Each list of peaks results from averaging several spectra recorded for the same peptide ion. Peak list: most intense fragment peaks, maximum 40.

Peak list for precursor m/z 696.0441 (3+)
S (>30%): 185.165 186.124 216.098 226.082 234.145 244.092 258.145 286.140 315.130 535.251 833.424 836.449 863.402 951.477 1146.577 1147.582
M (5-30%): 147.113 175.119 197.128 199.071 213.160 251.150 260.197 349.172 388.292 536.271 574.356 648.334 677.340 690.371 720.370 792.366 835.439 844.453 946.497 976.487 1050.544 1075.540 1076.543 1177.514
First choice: N[Deamidated]GIIHTTIGKVDFDADKLK [near certain, 99%]
Modified residues: deamidation on N1
Formula: C93H152N24O30
Calculated mass: 2085.1106 Da
Intensity explained: 26%
From protein: Large ribosomal subunit protein uL1 (rplA, P0A7L0)
Organism: Escherichia coli
Residues whose order the peaks leave open: N1-I3, H5-K10, F13-D14, A15-D16
Fragment assignments: 147.113 is y1 | 258.145 is a3 | 260.197 is y2 | 286.140 is b3 | 388.292 is y3 | 574.356 is y5 | 690.371 is p-NH3(3+) | 720.370 is b7-H2O | 836.449 is y7 | 844.453 is y15(2+) | 951.477 is y8 | 1050.544 is y9

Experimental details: The sample analysed here came from Escherichia coli. Acquired with HCD fragmentation.